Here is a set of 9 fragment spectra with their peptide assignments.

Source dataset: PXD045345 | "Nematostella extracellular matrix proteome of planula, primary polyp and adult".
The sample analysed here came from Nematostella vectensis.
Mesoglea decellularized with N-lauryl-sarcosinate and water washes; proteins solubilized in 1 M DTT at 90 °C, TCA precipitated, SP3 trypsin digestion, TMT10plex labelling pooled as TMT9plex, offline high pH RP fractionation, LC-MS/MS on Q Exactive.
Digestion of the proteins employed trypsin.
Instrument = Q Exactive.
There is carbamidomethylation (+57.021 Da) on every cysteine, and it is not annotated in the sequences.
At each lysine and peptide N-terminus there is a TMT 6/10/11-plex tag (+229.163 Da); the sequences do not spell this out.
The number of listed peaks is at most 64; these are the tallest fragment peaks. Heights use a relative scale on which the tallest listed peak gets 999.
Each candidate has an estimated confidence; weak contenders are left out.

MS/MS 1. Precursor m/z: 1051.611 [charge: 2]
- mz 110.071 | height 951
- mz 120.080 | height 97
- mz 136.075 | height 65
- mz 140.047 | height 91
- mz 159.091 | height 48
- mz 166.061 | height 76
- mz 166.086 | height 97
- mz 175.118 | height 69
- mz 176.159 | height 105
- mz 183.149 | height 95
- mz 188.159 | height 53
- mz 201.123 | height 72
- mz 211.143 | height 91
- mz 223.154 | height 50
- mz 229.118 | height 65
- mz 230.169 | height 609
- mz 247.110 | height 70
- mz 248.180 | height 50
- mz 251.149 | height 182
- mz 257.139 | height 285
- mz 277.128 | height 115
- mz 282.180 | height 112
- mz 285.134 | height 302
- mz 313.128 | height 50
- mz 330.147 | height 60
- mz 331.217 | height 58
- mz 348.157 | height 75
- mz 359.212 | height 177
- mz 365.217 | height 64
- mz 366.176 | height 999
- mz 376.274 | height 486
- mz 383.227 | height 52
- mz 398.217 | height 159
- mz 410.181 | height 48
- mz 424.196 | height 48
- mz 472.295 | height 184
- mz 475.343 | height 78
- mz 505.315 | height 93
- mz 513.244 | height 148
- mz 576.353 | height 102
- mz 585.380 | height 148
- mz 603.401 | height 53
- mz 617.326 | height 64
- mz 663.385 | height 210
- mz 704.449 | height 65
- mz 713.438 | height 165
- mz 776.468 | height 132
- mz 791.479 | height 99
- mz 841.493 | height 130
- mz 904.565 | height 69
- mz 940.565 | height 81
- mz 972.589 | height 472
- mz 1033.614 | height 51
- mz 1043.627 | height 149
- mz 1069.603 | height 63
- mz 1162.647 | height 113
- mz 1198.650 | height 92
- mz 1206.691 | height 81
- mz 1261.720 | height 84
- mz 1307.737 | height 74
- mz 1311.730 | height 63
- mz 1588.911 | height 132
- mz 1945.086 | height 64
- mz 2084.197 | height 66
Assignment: ELLQQVEELSTQVK
Match probability: 99%
Modified residues: only the fixed ones
Chemical formula: C87[13C]8H162N20[15N]2O30
Explained intensity: 31%
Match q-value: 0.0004
Precursor neutral mass: 2101.207 Da
Explained peaks: y1 at 376.274 | y2 at 475.343 | y3 at 603.401 | y4 at 704.449 | y5 at 791.479 | y6 at 904.565 | y7 at 1033.614 | y8 at 1162.647 | y9 at 1261.720 | b1 at 359.212 | b2 at 472.295 | b3 at 585.380 | b4 at 713.438 | b5 at 841.493 | b6 at 940.565 | b7 at 1069.603 | b8 at 1198.650 | b9 at 1311.730 | a1 at 331.217 | whole tag at 230.169

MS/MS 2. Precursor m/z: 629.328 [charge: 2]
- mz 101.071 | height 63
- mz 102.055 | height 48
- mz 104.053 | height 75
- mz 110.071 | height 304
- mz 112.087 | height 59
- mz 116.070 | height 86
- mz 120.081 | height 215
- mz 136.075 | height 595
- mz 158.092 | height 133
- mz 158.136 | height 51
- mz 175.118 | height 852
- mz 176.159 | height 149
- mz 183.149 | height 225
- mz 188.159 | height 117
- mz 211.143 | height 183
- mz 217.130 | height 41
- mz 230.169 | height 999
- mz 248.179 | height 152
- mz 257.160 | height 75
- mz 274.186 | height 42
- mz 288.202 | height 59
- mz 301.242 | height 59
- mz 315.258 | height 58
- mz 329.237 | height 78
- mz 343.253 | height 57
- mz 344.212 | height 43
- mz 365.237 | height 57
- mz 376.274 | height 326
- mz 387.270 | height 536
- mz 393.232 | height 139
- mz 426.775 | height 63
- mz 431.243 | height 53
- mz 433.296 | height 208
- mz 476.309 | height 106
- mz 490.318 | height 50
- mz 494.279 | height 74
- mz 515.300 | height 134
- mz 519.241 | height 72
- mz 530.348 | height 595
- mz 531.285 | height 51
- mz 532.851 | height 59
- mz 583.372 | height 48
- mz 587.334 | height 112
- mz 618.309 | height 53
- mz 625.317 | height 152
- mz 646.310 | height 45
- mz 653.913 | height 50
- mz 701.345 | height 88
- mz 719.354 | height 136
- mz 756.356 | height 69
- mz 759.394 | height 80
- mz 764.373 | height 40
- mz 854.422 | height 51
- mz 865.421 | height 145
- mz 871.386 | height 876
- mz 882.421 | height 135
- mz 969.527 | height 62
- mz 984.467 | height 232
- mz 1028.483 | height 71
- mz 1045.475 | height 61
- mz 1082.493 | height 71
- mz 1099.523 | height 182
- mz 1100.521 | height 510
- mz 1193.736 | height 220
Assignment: YTMMDLVR
Match probability: 99%
Modified residues: only the fixed ones
Chemical formula: C52[13C]4H93N12[15N]O15S2
Explained intensity: 48%
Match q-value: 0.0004
Precursor neutral mass: 1256.641 Da
Explained peaks: y1 at 175.118 | y2 at 274.186 | y3 at 387.270 | y6 at 764.373 | y7 at 865.421 | b1 at 393.232 | b2 at 494.279 | b3 at 625.317 | b4 at 756.356 | b5 at 871.386 | b6 at 984.467 | y1-NH3 at 158.092 | y2-NH3 at 257.160 | a1 at 365.237 | M immonium at 104.053 | R-NH3 immonium at 112.087 | Y immonium at 136.075 | whole tag at 230.169

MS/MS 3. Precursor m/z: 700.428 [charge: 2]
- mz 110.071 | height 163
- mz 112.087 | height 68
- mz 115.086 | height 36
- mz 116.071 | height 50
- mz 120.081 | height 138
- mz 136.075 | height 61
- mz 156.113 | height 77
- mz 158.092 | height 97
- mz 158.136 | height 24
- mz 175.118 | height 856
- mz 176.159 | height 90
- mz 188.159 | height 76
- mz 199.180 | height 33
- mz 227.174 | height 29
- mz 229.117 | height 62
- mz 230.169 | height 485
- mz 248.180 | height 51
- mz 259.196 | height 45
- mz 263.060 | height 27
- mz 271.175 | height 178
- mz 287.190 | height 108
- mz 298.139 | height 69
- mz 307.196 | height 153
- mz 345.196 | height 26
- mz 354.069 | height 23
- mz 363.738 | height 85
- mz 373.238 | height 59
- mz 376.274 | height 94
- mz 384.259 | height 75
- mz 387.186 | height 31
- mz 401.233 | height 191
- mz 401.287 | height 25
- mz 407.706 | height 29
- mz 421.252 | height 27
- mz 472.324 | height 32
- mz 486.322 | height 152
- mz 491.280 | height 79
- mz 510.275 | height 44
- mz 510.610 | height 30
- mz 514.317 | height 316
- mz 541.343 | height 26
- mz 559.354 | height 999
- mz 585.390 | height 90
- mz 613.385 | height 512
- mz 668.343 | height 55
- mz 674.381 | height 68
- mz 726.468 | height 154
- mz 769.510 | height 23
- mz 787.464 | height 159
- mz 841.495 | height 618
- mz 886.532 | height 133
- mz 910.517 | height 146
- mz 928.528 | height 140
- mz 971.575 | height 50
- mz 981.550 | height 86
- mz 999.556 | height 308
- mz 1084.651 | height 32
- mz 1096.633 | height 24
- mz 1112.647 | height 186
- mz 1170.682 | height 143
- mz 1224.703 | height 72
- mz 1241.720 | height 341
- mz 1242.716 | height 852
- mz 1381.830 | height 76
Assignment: GNLVIDSALLR
Match probability: 99%
Modified residues: only the fixed ones
Chemical formula: C59[13C]4H111N16[15N]O18
Explained intensity: 69%
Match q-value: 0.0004
Precursor neutral mass: 1398.841 Da
Explained peaks: y1 at 175.118 | y3 at 401.287 | y4 at 472.324 | y5 at 559.354 | y6 at 674.381 | y7 at 787.464 | y8 at 886.532 | b1 at 287.190 | b2 at 401.233 | b3 at 514.317 | b4 at 613.385 | b5 at 726.468 | b6 at 841.495 | b7 at 928.528 | b8 at 999.556 | b9 at 1112.647 | y1-NH3 at 158.092 | y2-NH3 at 271.175 | y3-NH3 at 384.259 | y5-H2O at 541.343 | y10-NH3 at 1096.633 | b7-H2O at 910.517 | b8-H2O at 981.550 | a1 at 259.196 | a2 at 373.238 | a3 at 486.322 | a4 at 585.390 | a8 at 971.575 | a9 at 1084.651 | internal LL-CO at 199.180 | internal LL at 227.174 | internal ID at 229.117 | internal IDSA at 387.186 | R-NH3 immonium at 112.087 | whole tag at 230.169

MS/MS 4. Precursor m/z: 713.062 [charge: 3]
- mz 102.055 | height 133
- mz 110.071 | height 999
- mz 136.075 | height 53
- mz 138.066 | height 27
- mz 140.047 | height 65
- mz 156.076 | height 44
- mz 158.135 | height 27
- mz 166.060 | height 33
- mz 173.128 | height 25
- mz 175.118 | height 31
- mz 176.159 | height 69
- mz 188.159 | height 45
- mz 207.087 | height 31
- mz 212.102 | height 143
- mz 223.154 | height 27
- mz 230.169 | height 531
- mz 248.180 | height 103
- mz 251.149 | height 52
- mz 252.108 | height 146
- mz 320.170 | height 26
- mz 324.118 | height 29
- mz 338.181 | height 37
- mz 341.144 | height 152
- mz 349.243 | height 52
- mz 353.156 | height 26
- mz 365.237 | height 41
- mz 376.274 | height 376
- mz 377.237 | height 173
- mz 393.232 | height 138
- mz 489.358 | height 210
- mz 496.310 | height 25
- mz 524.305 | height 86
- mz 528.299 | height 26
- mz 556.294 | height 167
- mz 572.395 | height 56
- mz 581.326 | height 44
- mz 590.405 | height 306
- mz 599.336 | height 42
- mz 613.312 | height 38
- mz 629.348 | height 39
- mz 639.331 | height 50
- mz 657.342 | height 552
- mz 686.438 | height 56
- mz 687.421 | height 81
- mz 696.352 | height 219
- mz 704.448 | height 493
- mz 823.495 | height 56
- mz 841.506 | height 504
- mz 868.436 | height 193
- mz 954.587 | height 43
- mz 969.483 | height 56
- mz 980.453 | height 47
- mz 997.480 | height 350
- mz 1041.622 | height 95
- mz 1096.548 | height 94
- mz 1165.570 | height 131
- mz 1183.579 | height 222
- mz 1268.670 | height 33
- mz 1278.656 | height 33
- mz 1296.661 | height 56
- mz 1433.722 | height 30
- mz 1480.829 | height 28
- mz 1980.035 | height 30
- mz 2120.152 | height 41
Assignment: YYTPNEVSIHNTLK
Match probability: 99%
Modified residues: only the fixed ones
Chemical formula: C92[13C]8H155N21[15N]2O28
Explained intensity: 84%
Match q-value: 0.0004
Precursor neutral mass: 2136.164 Da
Explained peaks: y1 at 376.274 | y2 at 489.358 | y3 at 590.405 | y4 at 704.448 | y5 at 841.506 | y6 at 954.587 | y7 at 1041.622 | y11 at 1480.829 | b1 at 393.232 | b2 at 556.294 | b3 at 657.342 | b5 at 868.436 | b6 at 997.480 | b7 at 1096.548 | b8 at 1183.579 | b9 at 1296.661 | b10 at 1433.722 | y3-H2O at 572.395 | y4-H2O at 686.438 | y4-NH3 at 687.421 | y5-H2O at 823.495 | b3-H2O at 639.331 | b6-NH3 at 980.453 | b8-H2O at 1165.570 | b9-H2O at 1278.656 | a1 at 365.237 | a2 at 528.299 | a3 at 629.348 | a6 at 969.483 | a9 at 1268.670 | internal PN at 212.102 | internal IH-CO at 223.154 | internal IH at 251.149 | internal HN at 252.108 | internal SIH-H2O at 320.170 | internal SIH at 338.181 | internal PNE at 341.144 | internal HNT at 353.156 | E immonium at 102.055 | H immonium at 110.071 | Y immonium at 136.075 | whole tag at 230.169

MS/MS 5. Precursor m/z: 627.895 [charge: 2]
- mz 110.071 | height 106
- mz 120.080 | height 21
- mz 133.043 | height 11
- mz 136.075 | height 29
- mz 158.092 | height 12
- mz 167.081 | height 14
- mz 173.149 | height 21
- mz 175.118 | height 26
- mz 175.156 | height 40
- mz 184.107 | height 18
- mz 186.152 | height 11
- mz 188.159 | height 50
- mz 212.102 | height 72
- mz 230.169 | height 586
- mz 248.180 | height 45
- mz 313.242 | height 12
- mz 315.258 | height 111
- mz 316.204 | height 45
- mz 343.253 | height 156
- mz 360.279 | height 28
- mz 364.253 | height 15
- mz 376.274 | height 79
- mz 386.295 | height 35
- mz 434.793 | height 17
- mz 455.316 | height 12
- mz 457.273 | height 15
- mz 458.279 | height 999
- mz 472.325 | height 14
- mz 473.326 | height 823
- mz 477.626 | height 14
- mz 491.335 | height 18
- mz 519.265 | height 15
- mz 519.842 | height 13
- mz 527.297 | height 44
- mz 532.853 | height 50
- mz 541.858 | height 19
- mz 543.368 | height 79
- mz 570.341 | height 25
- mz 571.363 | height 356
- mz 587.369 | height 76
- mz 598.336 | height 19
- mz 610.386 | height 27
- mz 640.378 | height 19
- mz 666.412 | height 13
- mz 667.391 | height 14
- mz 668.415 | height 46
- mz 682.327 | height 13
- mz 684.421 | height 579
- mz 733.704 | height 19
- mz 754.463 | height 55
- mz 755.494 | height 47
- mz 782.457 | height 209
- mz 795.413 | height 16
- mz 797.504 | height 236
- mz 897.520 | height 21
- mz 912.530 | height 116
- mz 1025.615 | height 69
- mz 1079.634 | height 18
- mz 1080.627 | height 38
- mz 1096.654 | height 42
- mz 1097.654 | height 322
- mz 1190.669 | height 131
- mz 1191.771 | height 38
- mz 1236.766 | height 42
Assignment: LDLPNPK
Match probability: 99%
Modified residues: only the fixed ones
Chemical formula: C52[13C]8H101N11[15N]2O15
Explained intensity: 74%
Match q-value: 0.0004
Precursor neutral mass: 1253.775 Da
Explained peaks: y1 at 376.274 | y2 at 473.326 | y3 at 587.369 | y4 at 684.421 | y5 at 797.504 | y6 at 912.530 | b1 at 343.253 | b2 at 458.279 | b3 at 571.363 | b4 at 668.415 | b5 at 782.457 | y2-H2O at 455.316 | y3-NH3 at 570.341 | y4-H2O at 666.412 | y4-NH3 at 667.391 | a1 at 315.258 | a3 at 543.368 | a5 at 754.463 | internal PN-CO at 184.107 | internal PN at 212.102 | whole tag at 230.169

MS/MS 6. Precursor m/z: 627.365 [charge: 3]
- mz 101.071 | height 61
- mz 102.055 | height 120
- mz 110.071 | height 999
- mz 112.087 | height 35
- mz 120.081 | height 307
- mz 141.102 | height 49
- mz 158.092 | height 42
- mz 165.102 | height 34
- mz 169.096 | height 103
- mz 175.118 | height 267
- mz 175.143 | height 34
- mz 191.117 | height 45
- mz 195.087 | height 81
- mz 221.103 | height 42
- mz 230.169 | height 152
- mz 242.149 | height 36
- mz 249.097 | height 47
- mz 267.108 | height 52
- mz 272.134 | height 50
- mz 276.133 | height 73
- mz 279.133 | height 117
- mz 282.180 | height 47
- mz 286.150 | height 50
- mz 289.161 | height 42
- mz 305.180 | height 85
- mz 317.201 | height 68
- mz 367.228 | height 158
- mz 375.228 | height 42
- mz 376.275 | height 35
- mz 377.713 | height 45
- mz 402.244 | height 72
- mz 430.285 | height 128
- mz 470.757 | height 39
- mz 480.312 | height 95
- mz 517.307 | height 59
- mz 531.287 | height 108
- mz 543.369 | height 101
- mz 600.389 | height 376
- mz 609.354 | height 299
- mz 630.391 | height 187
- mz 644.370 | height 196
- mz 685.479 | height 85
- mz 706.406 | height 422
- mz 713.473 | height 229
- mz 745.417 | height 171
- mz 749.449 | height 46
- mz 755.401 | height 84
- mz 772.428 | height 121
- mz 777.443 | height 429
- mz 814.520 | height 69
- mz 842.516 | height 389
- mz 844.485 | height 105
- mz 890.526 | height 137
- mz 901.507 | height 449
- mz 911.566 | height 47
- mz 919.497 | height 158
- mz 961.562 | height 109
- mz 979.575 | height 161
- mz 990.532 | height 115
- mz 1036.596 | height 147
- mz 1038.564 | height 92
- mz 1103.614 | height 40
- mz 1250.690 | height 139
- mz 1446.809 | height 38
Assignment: SLIGLEHGVDLTLQR
Match probability: 99%
Modified residues: only the fixed ones
Chemical formula: C80[13C]4H143N22[15N]O25
Explained intensity: 58%
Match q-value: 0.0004
Precursor neutral mass: 1879.073 Da
Explained peaks: y1 at 175.118 | y4 at 517.307 | y5 at 630.391 | y6 at 745.417 | y7 at 844.485 | y8 at 901.507 | y9 at 1038.564 | b1 at 317.201 | b2 at 430.285 | b3 at 543.369 | b4 at 600.389 | b5 at 713.473 | b6 at 842.516 | b7 at 979.575 | b8 at 1036.596 | b10 at 1250.690 | y1-NH3 at 158.092 | y2-NH3 at 286.150 | b7-H2O at 961.562 | b12-H2O at 1446.809 | a5 at 685.479 | a6 at 814.520 | internal HG at 195.087 | internal LQ at 242.149 | internal EH-H2O at 249.097 | internal EH at 267.108 | Q immonium at 101.071 | E immonium at 102.055 | H immonium at 110.071 | R-NH3 immonium at 112.087 | whole tag at 230.169

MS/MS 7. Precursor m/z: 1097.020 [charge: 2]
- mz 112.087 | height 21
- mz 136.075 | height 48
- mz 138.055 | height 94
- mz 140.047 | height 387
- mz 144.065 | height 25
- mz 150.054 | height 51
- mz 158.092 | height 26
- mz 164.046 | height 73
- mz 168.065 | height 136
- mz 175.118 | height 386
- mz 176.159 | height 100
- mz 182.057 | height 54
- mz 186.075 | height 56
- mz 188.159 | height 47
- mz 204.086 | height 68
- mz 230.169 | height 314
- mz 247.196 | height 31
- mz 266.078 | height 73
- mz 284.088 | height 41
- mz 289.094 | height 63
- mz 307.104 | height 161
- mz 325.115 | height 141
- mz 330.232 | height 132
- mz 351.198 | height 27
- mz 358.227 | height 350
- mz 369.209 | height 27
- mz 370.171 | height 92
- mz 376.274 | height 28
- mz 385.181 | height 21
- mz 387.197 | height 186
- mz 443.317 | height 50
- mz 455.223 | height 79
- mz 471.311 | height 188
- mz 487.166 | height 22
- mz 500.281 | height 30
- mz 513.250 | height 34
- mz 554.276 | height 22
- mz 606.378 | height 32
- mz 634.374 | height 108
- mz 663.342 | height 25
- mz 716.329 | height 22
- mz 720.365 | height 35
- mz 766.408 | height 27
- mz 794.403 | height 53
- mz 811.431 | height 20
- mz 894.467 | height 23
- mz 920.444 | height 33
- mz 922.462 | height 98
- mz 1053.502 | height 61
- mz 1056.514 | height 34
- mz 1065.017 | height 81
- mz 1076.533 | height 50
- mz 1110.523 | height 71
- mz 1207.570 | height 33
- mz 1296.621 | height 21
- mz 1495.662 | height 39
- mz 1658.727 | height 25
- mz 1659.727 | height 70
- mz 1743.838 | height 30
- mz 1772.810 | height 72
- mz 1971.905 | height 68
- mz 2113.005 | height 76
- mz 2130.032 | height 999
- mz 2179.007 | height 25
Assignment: QLYCQMGVSSM[Oxidation]YIPDR
Match probability: 99%
Modified residues: oxidation on M11
Chemical formula: C91[13C]4H150N23[15N]O29S3
Explained intensity: 44%
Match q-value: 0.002
Precursor neutral mass: 2192.025 Da
Explained peaks: y1 at 175.118 | y3 at 387.197 | y4 at 500.281 | y5 at 663.342 | b1 at 358.227 | b2 at 471.311 | b3 at 634.374 | b4 at 794.403 | b5 at 922.462 | b6 at 1053.502 | b7 at 1110.523 | b9 at 1296.621 | y1-NH3 at 158.092 | y3-NH3 at 370.171 | y8-CH4SO at 920.444 | y10-CH4SO at 1076.533 | y11-CH4SO at 1207.570 | y13-CH4SO at 1495.662 | y14-CH4SO at 1658.727 | a1 at 330.232 | a2 at 443.317 | a3 at 606.378 | a4 at 766.408 | a5 at 894.467 | precursor-CH4SO++ at 1065.017 | R-NH3 immonium at 112.087 | Y immonium at 136.075 | whole tag at 230.169

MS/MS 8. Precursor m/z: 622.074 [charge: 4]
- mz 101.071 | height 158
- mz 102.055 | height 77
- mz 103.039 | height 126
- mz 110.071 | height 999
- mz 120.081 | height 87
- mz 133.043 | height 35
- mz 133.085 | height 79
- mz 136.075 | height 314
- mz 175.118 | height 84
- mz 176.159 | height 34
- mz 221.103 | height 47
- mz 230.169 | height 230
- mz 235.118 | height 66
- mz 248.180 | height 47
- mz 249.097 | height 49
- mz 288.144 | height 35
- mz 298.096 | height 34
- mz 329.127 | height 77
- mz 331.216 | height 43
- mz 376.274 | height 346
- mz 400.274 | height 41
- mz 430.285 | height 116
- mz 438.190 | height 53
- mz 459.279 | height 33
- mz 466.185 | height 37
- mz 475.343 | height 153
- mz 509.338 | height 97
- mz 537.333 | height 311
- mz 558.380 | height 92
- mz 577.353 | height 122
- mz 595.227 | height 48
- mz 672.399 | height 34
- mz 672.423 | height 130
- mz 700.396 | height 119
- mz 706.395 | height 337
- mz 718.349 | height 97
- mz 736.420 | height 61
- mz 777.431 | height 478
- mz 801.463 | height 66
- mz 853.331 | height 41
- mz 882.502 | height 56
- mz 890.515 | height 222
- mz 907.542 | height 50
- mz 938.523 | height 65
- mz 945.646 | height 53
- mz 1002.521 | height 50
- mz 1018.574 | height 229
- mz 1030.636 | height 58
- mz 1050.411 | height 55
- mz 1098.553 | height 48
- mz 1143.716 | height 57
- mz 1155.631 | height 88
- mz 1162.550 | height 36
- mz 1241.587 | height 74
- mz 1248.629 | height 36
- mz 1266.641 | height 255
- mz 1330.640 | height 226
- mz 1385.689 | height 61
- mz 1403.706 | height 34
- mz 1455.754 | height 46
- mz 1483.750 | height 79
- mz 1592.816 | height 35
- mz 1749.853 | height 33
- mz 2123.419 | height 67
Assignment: TVFEALQHPACHENM[Oxidation]VK
Match probability: 99%
Modified residues: oxidation on M15
Chemical formula: C103[13C]8H175N27[15N]2O31S2
Explained intensity: 70%
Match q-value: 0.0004
Precursor neutral mass: 2484.267 Da
Explained peaks: y1 at 376.274 | y2 at 475.343 | y4 at 736.420 | y6 at 1002.521 | y7 at 1162.550 | y9 at 1330.640 | b1 at 331.216 | b2 at 430.285 | b3 at 577.353 | b4 at 706.395 | b5 at 777.431 | b6 at 890.515 | b7 at 1018.574 | b8 at 1155.631 | b11 at 1483.750 | b13 at 1749.853 | y3-CH4SO at 558.380 | y4-CH4SO at 672.423 | y5-CH4SO at 801.463 | y6-CH4SO at 938.523 | y7-CH4SO at 1098.553 | y9-CH4SO at 1266.641 | y10-CH4SO at 1403.706 | a11 at 1455.754 | internal HP at 235.118 | internal CH at 298.096 | internal PAC at 329.127 | internal HPAC at 466.185 | internal PACHE at 595.227 | Q immonium at 101.071 | E immonium at 102.055 | H immonium at 110.071 | F immonium at 120.081 | C(cam) immonium at 133.043 | whole tag at 230.169

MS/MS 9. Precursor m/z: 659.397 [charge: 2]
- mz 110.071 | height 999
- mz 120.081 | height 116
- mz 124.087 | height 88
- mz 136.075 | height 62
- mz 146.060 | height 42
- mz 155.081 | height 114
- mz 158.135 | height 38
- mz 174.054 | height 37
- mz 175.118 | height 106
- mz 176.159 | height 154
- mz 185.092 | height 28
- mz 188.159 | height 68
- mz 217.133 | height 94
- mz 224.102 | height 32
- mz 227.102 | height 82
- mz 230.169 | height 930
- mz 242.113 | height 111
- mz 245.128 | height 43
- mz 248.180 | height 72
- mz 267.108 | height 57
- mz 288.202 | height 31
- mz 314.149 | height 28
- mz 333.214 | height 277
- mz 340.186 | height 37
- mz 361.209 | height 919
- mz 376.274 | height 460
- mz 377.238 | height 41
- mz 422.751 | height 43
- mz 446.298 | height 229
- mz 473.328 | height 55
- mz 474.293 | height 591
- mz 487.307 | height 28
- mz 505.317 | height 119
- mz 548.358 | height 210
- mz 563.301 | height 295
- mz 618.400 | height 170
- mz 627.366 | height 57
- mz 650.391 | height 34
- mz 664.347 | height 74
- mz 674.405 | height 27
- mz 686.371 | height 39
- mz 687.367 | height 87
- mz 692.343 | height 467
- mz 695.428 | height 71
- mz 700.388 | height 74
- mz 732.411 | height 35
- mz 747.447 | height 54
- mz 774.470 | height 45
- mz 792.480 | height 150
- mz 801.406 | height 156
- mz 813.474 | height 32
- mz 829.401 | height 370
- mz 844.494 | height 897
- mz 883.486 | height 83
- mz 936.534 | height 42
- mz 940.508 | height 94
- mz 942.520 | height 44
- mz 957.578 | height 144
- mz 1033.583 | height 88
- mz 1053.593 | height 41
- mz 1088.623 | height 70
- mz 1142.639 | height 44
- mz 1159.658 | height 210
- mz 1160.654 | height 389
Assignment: MIPELEK
Match probability: 99%
Modified residues: only the fixed ones
Chemical formula: C54[13C]8H106N10[15N]2O16S
Explained intensity: 47%
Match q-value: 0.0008
Precursor neutral mass: 1316.779 Da
Explained peaks: y1 at 376.274 | y2 at 505.317 | y3 at 618.400 | y4 at 747.447 | y5 at 844.494 | y5++ at 422.751 | y6 at 957.578 | b1 at 361.209 | b2 at 474.293 | b4 at 700.388 | b5 at 813.474 | b6 at 942.520 | y2-H2O at 487.307 | a1 at 333.214 | a2 at 446.298 | precursor-H2O++ at 650.391 | internal IPE at 340.186 | whole tag at 230.169